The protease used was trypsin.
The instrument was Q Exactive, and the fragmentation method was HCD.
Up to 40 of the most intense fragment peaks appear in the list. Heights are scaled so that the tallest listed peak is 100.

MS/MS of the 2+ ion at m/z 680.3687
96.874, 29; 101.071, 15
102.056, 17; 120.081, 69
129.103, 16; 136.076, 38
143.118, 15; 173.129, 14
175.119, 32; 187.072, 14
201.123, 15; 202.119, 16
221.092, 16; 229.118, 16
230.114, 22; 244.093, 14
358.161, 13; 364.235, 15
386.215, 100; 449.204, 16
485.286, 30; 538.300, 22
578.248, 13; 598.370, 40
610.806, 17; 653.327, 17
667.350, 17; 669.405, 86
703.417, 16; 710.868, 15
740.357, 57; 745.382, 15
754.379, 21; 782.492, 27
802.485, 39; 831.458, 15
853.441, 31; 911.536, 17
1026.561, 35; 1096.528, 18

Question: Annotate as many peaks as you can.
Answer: [(175.12, "y1 +R"), (386.22, "y4 +PGG"), (485.29, "y5 +V"), (598.37, "y6 +L"), (669.41, "y7 +A"), (782.49, "y8 +I"), (911.54, "y9 +E"), (1026.56, "y10 +D"), (221.09, "b2 +YG"), (449.20, "b4 +ID"), (578.25, "b5 +E"), (201.12, "int ID-CO"), (229.12, "int ID"), (358.16, "int IDE"), (102.06, "immonium E"), (136.08, "immonium Y")]

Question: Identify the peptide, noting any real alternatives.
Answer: YGIDEIALVPGGR, probability 0.99

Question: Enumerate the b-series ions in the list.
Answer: b2, b4 and b5.

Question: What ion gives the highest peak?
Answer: m/z 386.215: y4, the last 4 residues (PGGR), charge 1+.